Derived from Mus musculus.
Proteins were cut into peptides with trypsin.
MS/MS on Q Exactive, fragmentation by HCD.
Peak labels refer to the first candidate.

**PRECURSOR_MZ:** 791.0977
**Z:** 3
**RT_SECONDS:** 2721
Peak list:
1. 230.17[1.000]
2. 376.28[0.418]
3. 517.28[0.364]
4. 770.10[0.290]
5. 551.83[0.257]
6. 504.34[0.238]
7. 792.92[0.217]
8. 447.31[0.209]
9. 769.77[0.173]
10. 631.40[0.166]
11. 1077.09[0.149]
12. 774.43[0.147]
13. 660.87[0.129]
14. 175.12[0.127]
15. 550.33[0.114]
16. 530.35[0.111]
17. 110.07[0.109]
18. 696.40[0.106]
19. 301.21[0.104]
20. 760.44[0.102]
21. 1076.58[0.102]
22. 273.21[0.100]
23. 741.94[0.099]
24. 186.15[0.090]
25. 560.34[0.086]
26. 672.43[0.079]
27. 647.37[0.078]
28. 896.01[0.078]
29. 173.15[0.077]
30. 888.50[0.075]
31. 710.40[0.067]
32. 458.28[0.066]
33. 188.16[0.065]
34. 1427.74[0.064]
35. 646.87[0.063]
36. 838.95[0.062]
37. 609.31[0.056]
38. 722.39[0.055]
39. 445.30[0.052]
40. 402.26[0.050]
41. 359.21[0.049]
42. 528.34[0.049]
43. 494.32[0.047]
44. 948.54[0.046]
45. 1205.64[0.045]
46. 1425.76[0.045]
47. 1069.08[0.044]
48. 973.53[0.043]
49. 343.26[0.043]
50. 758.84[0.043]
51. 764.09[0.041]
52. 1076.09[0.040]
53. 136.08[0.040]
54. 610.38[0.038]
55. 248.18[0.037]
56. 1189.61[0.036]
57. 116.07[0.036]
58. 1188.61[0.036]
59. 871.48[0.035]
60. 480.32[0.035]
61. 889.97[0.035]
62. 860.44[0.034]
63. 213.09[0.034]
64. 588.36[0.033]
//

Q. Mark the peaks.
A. 230.17 is cleaved tag | 273.21 is a1+ | 301.21 is b1+ | 376.28 is y1+ | 402.26 is b2+ | 447.31 is y2+ | 494.32 is b5++ | 517.28 is b3+ | 530.35 is y3-CH4SO+ | 551.83 is b6++ | 631.40 is y4-CH4SO+ | 660.87 is b7++ | 710.40 is b8++ | 769.77 is precursor-CH4SO+++ | 770.10 is precursor-CH4SO+++ 13C | 774.43 is b9++ | 838.95 is b10++ | 888.50 is y6-CH4SO+ | 1205.64 is y8-CH4SO+

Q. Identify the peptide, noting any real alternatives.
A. (tmt)-ATDLK(tmt)DW(diox)VQETM(ox)AK(tmt) - 0.90

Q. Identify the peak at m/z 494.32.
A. The peak at m/z 494.32 is the ion b5++, which here means the first 5 residues (ATDLK), charge 2+.